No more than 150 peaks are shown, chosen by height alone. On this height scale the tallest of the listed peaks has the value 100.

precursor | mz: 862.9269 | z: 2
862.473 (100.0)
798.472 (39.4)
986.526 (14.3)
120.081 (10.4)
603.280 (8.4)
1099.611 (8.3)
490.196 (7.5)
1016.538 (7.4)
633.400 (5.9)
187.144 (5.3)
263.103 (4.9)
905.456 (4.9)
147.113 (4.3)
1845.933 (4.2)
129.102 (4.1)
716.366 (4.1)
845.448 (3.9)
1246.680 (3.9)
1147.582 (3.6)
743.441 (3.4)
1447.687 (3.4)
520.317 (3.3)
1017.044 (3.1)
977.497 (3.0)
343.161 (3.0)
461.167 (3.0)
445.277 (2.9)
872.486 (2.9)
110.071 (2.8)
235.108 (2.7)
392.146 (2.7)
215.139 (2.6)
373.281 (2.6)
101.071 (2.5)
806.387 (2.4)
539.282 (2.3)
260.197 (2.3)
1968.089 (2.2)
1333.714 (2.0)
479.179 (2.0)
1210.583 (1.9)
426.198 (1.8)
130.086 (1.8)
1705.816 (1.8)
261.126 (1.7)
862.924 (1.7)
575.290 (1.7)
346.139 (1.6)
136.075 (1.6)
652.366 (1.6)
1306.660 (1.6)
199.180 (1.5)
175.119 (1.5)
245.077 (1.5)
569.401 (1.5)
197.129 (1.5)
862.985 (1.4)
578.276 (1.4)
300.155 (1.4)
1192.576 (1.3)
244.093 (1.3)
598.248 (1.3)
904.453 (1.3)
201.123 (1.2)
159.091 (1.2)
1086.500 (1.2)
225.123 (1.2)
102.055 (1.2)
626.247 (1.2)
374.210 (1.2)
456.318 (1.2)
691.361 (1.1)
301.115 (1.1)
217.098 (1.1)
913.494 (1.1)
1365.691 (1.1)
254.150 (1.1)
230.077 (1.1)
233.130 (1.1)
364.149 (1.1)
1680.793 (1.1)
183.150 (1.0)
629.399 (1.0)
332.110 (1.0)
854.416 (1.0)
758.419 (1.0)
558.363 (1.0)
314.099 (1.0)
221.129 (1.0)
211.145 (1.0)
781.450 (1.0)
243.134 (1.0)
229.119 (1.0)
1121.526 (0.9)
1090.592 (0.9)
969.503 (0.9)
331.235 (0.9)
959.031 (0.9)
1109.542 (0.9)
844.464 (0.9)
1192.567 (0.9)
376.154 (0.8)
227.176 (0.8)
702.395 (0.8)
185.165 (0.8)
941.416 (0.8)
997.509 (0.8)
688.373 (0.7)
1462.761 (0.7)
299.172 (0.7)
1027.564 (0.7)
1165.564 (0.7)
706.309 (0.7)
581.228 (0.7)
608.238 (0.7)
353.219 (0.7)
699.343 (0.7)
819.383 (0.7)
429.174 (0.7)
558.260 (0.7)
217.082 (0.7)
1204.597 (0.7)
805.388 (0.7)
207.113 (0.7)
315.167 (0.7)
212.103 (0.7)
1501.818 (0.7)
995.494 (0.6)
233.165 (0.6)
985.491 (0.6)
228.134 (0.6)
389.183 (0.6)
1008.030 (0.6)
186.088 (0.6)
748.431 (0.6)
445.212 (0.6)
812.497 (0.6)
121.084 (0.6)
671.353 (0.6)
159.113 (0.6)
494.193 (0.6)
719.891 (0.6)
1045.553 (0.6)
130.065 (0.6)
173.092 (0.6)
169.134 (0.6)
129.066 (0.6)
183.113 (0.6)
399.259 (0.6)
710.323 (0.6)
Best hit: FDESFINENAINAIK
Match probability: 0.99
Formula: C77H117N19O26; Theoretical neutral mass: 1723.8417 Da; Error: -1.4 ppm; Share of listed intensity explained: 23%; Backbone bonds with an ion: 13 of 14; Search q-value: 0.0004
Assignments: 147.113 -> y1, 260.197 -> y2, 331.235 -> y3, 445.277 -> y4, 558.363 -> y5, 629.399 -> y6, 743.441 -> y7, 872.486 -> y8, 986.526 -> y9, 1099.611 -> y10, 1246.680 -> y11, 1333.714 -> y12, 1462.761 -> y13, 263.103 -> b2, 392.146 -> b3, 479.179 -> b4, 626.247 -> b5, 129.102 -> y1-H2O, 130.086 -> y1-NH3, 969.503 -> y9-NH3, 461.167 -> b4-H2O, 608.238 -> b5-H2O, 235.108 -> a2, 364.149 -> a3, 598.248 -> a5, 854.416 -> precursor-NH3++, 862.924 -> precursor++, 299.172 -> int NAI, 314.099 -> int DES-H2O, 332.110 -> int DES, 429.174 -> int NENA, 102.055 -> immonium E, 120.081 -> immonium F, 121.084 -> immonium F 13C

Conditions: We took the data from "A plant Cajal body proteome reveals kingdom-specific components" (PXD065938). The material is from Nicotiana benthamiana. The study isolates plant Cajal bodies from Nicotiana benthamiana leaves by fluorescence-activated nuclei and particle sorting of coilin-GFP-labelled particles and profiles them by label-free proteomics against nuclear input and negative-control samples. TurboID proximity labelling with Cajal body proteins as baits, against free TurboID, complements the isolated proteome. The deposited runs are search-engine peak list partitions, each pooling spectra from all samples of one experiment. Conditions of this sample: material: leaf nuclear fractions and isolated Cajal bodies; extract: fluorescence-activated sorted nuclei and particles, crosslink reversed; method: label-free, Orbitrap Exploris 480, top20 HCD; pooled peak list. Proteins were digested with trypsin. Fragment peaks have been charge-reduced to 1+ wherever their charge could be determined.